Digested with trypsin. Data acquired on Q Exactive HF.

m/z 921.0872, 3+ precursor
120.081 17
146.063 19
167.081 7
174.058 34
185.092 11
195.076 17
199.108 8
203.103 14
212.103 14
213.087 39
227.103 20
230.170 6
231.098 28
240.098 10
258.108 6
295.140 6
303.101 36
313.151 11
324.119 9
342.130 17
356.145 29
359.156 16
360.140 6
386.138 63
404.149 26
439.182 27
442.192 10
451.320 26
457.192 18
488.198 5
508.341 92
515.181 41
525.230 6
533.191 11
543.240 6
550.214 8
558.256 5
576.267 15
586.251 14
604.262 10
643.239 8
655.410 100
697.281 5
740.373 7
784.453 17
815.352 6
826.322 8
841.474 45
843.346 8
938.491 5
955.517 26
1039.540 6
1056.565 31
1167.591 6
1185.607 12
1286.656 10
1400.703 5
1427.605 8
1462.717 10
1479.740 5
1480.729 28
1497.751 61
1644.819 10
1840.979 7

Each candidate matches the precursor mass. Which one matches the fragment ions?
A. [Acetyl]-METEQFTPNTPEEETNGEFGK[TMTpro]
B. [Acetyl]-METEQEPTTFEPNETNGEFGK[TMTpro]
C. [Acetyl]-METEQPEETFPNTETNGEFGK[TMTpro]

Select C ([Acetyl]-METEQPEETFPNTETNGEFGK[TMTpro]). In terms of matched b and y ions, the counts are 12 for A, 12 for B and 16 for C.

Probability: 99%
Marked peaks:
y1 451.32
y2 508.34
y3 655.41
y4 784.45
y5 841.47
y6 955.52
y7 1056.57
y8 1185.61
y9 1286.66
y10 1400.70
y11 1497.75
y12 1644.82
b1 174.06
b2 303.10
b3 404.15
b4 533.19
y6-17 938.49
y7-17 1039.54
y8-18 1167.59
y11-18 1479.74
y11-17 1480.73
y11-18^2 740.37
b3-18 386.14
b4-18 515.18
b5-18 643.24
a1 146.06
int PE-28 199.11
int ET-28 203.10
int PN 212.10
int ET-18 213.09
int PE 227.10
int ET 231.10
int EQ-18 240.10
int EQ 258.11
int PNT-18 295.14
int PNT 313.15
int ETE-18 342.13
int PEE 356.15
int TEQ 359.16
int ETE 360.14
int PNTE 442.19
int PEET 457.19
int ETEQ 488.20
int PNTET 543.24
int PEETF 604.26
immonium F 120.08